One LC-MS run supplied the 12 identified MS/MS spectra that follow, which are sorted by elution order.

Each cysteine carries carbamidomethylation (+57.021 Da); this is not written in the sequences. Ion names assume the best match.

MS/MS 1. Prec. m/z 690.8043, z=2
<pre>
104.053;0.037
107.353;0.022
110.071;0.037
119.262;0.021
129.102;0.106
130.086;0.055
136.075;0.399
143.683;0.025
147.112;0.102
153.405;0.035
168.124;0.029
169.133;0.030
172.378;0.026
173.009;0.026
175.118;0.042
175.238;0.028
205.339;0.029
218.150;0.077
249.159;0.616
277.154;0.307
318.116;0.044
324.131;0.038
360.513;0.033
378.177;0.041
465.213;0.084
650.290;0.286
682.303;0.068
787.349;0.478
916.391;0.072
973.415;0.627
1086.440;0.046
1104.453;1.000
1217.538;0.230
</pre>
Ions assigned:
- 147.112: y1
- 218.150: y2
- 378.177: y3
- 650.290: y6
- 787.349: y7
- 973.415: y9
- 1104.453: y10
- 1217.538: y11
- 277.154: b2
- 465.213: b4
- 916.391: b8
- 129.102: y1-H2O
- 130.086: y1-NH3
- 1086.440: y10-H2O
- 249.159: a2
- 324.131: internal-GEH
- 104.053: Imm-M
- 110.071: Imm-H
- 136.075: Imm-Y
Peptide: YLMGEHGQSCAK
ID confidence: high, 99%
Could also be: none

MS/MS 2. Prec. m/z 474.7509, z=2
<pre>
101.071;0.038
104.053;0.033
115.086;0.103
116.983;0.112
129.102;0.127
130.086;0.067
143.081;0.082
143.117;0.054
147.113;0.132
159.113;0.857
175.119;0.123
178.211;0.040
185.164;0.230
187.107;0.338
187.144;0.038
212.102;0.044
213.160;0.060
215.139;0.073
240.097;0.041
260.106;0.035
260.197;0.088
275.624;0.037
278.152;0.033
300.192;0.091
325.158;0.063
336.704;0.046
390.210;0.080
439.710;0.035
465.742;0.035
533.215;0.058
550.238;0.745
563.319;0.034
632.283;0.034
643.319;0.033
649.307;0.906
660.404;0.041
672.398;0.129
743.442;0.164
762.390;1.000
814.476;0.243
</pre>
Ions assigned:
- 175.119: y1
- 390.210: y3
- 550.238: y4
- 275.624: y4^2
- 649.307: y5
- 325.158: y5^2
- 762.390: y6
- 187.107: b2
- 300.192: b3
- 533.215: y4-NH3
- 632.283: y5-NH3
- 159.113: a2
- 465.742: p-H2O^2
- 185.164: internal-VI-CO
- 213.160: internal-VI
- 260.106: internal-VC
- 101.071: Imm-Q
Peptide: SVIVCQSR
ID confidence: fairly high, 95%
Could also be: none

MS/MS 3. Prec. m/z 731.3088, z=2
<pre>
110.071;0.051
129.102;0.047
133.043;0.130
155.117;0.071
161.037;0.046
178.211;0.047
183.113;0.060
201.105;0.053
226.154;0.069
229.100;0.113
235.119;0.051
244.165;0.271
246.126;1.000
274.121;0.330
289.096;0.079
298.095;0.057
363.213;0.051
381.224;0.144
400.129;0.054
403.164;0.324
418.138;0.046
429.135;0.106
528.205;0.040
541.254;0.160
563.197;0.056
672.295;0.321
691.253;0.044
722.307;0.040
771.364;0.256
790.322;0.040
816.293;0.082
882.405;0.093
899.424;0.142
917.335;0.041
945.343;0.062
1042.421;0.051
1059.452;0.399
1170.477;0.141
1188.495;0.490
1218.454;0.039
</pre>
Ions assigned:
- 244.165: y2
- 381.224: y3
- 541.254: y4
- 672.295: y5
- 771.364: y6
- 899.424: y7
- 1059.452: y8
- 1188.495: y9
- 274.121: b2
- 403.164: b3
- 563.197: b4
- 691.253: b5
- 790.322: b6
- 1218.454: b9
- 129.102: y1-H2O
- 226.154: y2-H2O
- 363.213: y3-H2O
- 1042.421: y8-NH3
- 1170.477: y9-H2O
- 133.043: a1
- 246.126: a2
- 722.307: p-H2O^2
- 235.119: internal-HP
- 289.096: internal-CQ
- 298.095: internal-CH
- 400.129: internal-ECQ-H2O
- 418.138: internal-ECQ
- 429.135: internal-MCH
- 528.205: internal-VMCH
- 110.071: Imm-H
Peptide: CLECQVMCHPK
ID confidence: high, 99%
Could also be: none

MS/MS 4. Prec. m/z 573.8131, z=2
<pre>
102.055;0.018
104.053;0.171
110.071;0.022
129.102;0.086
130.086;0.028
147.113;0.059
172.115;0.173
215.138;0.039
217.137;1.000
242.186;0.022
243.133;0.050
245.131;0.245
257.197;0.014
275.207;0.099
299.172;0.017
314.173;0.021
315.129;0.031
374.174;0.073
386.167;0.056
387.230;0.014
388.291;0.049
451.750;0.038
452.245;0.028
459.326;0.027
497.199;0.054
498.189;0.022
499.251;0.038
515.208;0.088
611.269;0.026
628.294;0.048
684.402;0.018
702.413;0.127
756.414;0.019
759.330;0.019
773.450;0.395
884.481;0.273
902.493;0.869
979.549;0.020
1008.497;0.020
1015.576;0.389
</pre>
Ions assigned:
- 147.113: y1
- 275.207: y2
- 388.291: y3
- 459.326: y4
- 702.413: y6
- 773.450: y7
- 387.230: y7^2
- 902.493: y8
- 451.750: y8^2
- 1015.576: y9
- 245.131: b2
- 374.174: b3
- 759.330: b7
- 129.102: y1-H2O
- 130.086: y1-NH3
- 257.197: y2-H2O
- 684.402: y6-H2O
- 884.481: y8-H2O
- 217.137: a2
- 215.138: internal-LE-CO
- 242.186: internal-LK
- 243.133: internal-LE
- 299.172: internal-NAL
- 314.173: internal-LEA
- 315.129: internal-AEN
- 386.167: internal-AENA
- 102.055: Imm-E
- 104.053: Imm-M
Peptide: MLEAENALKK
ID confidence: high, 99%
Could also be: none

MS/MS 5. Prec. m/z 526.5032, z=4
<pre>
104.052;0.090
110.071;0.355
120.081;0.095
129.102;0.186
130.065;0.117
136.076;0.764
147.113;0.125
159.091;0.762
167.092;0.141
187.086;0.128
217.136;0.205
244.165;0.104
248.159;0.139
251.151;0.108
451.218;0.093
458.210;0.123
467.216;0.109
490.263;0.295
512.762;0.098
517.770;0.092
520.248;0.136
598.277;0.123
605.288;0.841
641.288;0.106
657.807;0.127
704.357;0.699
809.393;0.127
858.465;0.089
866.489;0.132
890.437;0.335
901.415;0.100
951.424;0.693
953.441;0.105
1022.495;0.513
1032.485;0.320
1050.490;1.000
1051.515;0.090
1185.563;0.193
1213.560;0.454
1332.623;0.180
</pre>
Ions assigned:
- 147.113: y1
- 490.263: y4
- 605.288: y5
- 704.357: y6
- 890.437: y7
- 951.424: b11
- 1050.490: b12
- 1213.560: b13
- 467.216: b14^3
- 129.102: y1-H2O
- 1032.485: b12-H2O
- 598.277: b13-H2O^2
- 1022.495: a12
- 1185.563: a13
- 110.071: Imm-H
- 136.076: Imm-Y
- 159.091: Imm-W
Peptide: HKEPGSGSGGGVYWVDSQQK
ID confidence: fairly high, 90%
Could also be: none

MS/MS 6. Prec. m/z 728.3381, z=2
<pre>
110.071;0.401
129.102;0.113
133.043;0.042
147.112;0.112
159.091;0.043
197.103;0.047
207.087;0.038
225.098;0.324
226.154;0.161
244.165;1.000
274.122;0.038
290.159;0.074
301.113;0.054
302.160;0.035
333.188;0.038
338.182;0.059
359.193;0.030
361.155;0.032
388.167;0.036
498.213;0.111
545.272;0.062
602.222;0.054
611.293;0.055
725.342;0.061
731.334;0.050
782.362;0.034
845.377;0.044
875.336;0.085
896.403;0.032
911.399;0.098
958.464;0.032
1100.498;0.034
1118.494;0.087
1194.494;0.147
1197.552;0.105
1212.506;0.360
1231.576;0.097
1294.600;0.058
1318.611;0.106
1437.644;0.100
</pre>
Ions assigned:
- 147.112: y1
- 244.165: y2
- 359.193: y3
- 545.272: y4
- 731.334: y6
- 845.377: y7
- 958.464: y8
- 1118.494: y9
- 1231.576: y10
- 1318.611: y11
- 225.098: b2
- 338.182: b3
- 498.213: b4
- 611.293: b5
- 725.342: b6
- 782.362: b7
- 911.399: b8
- 1212.506: b10
- 129.102: y1-H2O
- 226.154: y2-H2O
- 207.087: b2-H2O
- 1194.494: b10-H2O
- 197.103: a2
- 274.122: internal-IC
- 301.113: internal-NGE
- 361.155: internal-SIC
- 388.167: internal-CIN
- 110.071: Imm-H
- 133.043: Imm-C(cam)
- 159.091: Imm-W
Peptide: HSICINGEWDPK
ID confidence: high, 99%
Could also be: none

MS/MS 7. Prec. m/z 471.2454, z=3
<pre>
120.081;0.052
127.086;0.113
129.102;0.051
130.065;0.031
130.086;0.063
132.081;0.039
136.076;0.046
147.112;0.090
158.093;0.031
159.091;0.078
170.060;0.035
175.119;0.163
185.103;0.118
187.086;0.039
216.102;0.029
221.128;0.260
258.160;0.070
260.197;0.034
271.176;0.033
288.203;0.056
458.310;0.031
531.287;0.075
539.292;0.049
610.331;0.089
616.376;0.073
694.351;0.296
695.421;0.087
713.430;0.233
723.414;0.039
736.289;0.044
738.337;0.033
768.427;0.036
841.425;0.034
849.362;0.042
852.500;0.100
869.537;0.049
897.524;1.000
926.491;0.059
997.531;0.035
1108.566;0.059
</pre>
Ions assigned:
- 147.112: y1
- 260.197: y2
- 768.427: y6
- 926.491: y8
- 997.531: y9
- 129.102: y1-H2O
- 130.086: y1-NH3
- 1108.566: y10-H2O
- 258.160: a2
- 159.091: Imm-W
Peptide: VWEAGTHEELLK
ID confidence: fairly high, 90%
Could also be: none

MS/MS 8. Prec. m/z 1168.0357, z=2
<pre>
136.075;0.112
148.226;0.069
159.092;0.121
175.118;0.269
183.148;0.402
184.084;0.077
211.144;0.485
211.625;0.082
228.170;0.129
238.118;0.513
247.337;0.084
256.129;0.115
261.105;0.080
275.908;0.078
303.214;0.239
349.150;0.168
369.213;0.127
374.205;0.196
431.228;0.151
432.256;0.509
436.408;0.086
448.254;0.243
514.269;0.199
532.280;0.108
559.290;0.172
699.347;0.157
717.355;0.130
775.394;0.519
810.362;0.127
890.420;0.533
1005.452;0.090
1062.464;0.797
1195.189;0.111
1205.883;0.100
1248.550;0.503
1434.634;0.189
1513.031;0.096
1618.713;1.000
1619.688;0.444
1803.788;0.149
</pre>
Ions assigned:
- 175.118: y1
- 303.214: y2
- 432.256: y3
- 775.394: y6
- 890.420: y7
- 1005.452: y8
- 1062.464: y9
- 1248.550: y10
- 1434.634: y11
- 1618.713: y13
- 1803.788: y15
- 256.129: b3
- 369.213: b4
- 532.280: b5
- 717.355: b7
- 238.118: b3-H2O
- 514.269: b5-H2O
- 699.347: b7-H2O
- 183.148: internal-PL-CO
- 211.144: internal-PL
- 349.150: internal-YGQ
- 374.205: internal-PLY
- 431.228: internal-PLYG
- 559.290: internal-PLYGQ
- 136.075: Imm-Y
- 159.092: Imm-W
Peptide: GTPLYGQPSWWGDDEVDEKR
ID confidence: high, 99%
Could also be: none

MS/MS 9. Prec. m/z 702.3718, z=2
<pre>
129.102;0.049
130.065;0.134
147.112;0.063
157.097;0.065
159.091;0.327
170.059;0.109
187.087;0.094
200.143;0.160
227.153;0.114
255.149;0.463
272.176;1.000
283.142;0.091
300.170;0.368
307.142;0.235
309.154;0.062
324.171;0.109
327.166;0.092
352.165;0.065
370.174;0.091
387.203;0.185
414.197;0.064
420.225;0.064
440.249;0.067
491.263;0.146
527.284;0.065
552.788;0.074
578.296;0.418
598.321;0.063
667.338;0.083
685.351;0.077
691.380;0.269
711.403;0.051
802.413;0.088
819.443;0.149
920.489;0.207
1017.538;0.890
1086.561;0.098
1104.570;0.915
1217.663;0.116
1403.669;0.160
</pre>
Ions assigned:
- 147.112: y1
- 307.142: y2
- 420.225: y3
- 491.263: y4
- 578.296: y5
- 691.380: y6
- 819.443: y7
- 920.489: y8
- 1017.538: y9
- 1104.570: y10
- 552.788: y10^2
- 1217.663: y11
- 300.170: b2
- 387.203: b3
- 129.102: y1-H2O
- 802.413: y7-NH3
- 1086.561: y10-H2O
- 272.176: a2
- 309.154: internal-PTQ-H2O
- 327.166: internal-PTQ
- 414.197: internal-SPTQ
- 440.249: internal-PTQL
- 527.284: internal-PTQLS
- 598.321: internal-PTQLSA
- 159.091: Imm-W
Peptide: WLSPTQLSALCK
ID confidence: high, 99%
Could also be: none

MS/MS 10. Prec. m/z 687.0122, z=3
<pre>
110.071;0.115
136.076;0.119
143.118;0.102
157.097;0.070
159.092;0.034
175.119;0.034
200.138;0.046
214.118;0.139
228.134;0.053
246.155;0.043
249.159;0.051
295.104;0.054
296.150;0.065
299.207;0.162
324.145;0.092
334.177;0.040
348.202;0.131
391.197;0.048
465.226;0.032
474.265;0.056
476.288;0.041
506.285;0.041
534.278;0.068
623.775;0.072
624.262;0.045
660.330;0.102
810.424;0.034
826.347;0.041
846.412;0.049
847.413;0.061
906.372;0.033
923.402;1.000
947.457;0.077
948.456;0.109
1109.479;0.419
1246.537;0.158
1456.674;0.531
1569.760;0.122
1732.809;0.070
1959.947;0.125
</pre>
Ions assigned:
- 175.119: y1
- 826.347: y6
- 923.402: y7
- 1109.479: y8
- 1246.537: y9
- 623.775: y9^2
- 1456.674: y11
- 1569.760: y12
- 1732.809: y13
- 1959.947: y16
- 157.097: b2
- 214.118: b3
- 906.372: y7-NH3
- 228.134: internal-GGI
- 296.150: internal-HW-CO
- 324.145: internal-HW
- 334.177: internal-GIY
- 348.202: internal-PLH
- 391.197: internal-GGIY
- 534.278: internal-PLHW
- 110.071: Imm-H
- 136.076: Imm-Y
- 159.092: Imm-W
Peptide: VGGIYLPLHWPAQECYR
ID confidence: high, 99%
Could also be: none

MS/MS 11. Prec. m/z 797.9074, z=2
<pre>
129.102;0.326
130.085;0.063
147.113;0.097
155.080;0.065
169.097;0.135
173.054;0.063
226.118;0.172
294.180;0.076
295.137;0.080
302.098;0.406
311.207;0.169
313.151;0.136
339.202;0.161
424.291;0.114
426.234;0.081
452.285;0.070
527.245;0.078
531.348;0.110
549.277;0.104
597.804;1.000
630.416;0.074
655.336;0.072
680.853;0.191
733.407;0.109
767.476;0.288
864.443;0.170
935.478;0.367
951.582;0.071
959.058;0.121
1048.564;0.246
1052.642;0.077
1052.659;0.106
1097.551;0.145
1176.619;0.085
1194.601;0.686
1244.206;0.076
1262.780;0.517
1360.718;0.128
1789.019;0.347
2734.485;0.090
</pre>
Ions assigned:
- 733.407: y6
- 864.443: y7
- 935.478: y8
- 1048.564: y9
- 1176.619: y10
- 1360.718: y12
- 680.853: y12^2
Peptide: AYPSQLAMMNSILR
ID confidence: fairly high, 90%
Could also be: none

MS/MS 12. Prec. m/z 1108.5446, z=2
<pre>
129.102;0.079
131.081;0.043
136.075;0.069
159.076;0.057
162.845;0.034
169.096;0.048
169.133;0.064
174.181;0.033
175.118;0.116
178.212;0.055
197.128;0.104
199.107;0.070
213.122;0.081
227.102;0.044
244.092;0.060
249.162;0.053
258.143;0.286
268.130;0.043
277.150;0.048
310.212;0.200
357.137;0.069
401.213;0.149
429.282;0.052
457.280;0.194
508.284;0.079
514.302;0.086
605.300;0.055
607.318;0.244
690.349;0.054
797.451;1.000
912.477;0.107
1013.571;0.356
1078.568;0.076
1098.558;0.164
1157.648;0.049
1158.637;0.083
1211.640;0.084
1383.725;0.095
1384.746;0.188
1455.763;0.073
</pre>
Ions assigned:
- 175.118: y1
- 401.213: y3
- 514.302: y4
- 797.451: y7
- 912.477: y8
- 1098.558: y9
- 1211.640: y10
- 249.162: a2
- 310.212: internal-VLP
- 136.075: Imm-Y
Peptide: IYENEDQLLWDPSVLPER
ID confidence: fairly high, 90%
Could also be: none

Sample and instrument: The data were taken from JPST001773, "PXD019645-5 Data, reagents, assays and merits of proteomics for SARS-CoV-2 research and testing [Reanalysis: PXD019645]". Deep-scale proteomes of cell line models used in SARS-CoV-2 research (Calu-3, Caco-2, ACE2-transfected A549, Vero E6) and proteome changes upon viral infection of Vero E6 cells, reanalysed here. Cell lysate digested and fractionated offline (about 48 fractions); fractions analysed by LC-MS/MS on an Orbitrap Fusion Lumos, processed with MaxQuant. Proteolysis was carried out with trypsin. For these measurements the instrument was Orbitrap Fusion Lumos.